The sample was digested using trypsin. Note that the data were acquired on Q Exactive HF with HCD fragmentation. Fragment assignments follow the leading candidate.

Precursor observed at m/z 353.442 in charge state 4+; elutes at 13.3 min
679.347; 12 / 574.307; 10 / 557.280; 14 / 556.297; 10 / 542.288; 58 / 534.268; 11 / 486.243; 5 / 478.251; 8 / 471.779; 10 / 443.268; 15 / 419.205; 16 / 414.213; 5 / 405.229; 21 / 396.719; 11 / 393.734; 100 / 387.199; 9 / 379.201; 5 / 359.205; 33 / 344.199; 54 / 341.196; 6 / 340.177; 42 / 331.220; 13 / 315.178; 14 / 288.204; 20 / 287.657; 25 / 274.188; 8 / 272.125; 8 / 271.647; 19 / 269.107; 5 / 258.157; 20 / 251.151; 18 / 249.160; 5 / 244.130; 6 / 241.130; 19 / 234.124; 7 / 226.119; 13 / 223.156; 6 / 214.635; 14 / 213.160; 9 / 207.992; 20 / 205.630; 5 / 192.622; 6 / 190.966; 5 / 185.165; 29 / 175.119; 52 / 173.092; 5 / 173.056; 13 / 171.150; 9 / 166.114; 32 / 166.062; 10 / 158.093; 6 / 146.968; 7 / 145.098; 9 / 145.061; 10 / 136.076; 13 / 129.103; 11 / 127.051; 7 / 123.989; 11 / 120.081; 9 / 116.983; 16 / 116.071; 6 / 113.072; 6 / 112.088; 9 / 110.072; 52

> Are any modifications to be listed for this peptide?
No modification to report.

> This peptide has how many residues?
11 residues in total.

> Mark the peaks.
  175.119 y(1)
  274.188 y(2)
  405.229 y(3)
  542.288 y(4)
  271.647 y(4)++
  679.347 y(5)
  340.177 y(5)++
  396.719 y(6)++
  478.251 y(7)++
  258.157 b(2)
  359.205 b(3)
  158.093 y(1)-NH3
  241.130 b(2)-NH3
  341.196 b(3)-H2O
  414.213 YLH internal
  110.072 H immonium
  112.088 R-NH3 immonium
  136.076 Y immonium

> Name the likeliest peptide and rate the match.
TRTPYLHHMVR (very high)

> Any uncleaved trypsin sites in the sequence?
Cleavage did not occur after R2; the total is 1.

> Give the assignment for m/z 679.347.
That's y(5) at m/z 679.347, in other words the last 5 residues (HHMVR), charge 1+.